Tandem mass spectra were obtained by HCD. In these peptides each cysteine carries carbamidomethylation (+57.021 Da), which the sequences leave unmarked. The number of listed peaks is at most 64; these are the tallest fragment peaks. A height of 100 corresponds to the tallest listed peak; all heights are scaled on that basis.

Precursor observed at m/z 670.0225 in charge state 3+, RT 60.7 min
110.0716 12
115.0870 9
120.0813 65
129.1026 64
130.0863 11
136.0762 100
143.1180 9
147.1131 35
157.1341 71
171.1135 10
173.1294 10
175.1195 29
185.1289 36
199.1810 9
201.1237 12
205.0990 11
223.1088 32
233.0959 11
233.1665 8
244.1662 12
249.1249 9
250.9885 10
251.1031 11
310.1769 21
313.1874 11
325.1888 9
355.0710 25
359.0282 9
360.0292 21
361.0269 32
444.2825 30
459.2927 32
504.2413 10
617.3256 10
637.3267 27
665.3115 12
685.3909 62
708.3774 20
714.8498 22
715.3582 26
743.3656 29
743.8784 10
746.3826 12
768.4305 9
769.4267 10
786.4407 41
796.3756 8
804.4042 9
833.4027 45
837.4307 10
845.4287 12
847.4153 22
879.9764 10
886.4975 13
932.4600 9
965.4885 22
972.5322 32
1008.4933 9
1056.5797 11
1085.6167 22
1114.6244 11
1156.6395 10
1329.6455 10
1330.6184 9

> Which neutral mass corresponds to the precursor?
That works out to 2007.046 Da: (m/z − 1.00728) × 3.

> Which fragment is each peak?
136.08  immonium Y
129.10  y1-H2O
685.39  y6
786.44  y7
147.11  y1
972.53  y9
223.11  a2
459.29  y4
1085.62  y10
708.38  y13^2+
233.10  b2-H2O
130.09  y1-NH3
313.19  internal QAL
251.10  b2
504.24  b5-H2O
1156.64  y11
768.43  y7-H2O

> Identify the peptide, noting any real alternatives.
1) YSTGLAMQALSVTPEPSKK - 99%